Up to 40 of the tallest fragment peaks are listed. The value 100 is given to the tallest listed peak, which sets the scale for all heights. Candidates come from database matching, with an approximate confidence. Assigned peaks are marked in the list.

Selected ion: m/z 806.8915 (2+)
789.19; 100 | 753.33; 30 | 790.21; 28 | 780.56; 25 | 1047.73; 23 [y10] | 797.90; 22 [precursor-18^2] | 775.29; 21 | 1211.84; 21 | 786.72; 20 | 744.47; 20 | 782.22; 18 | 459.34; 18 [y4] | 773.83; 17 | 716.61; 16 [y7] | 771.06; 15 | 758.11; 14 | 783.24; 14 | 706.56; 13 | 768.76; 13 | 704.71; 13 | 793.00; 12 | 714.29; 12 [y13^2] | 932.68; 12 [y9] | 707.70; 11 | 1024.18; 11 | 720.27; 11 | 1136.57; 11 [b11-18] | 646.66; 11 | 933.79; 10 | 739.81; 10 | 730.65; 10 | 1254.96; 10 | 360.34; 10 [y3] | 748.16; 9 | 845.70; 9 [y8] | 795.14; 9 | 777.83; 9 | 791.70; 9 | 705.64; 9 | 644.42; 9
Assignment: VSSEYDSEASVVVNK (very high, 99%)
PTMs: none
Chemical formula: C68H109N17O28
Calculated mass: 1611.7628 Da
Share of listed intensity explained: 20%
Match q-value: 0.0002
Precursor neutral mass: 1611.768 Da
Order not shown by the fragments: V1-S2, S3-Y5, A9-V11, V13-K15

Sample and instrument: Sample origin: Selaginella moellendorffii. Sample conditions: run type: fraction series; material: green tissue; extract: native protein extract, size exclusion chromatography; fraction: SEC fraction 03. The enzyme used for digestion was trypsin. Acquisition instrument: Orbitrap Fusion Lumos. Low-resolution MS/MS; allow 0.5 m/z on fragment masses.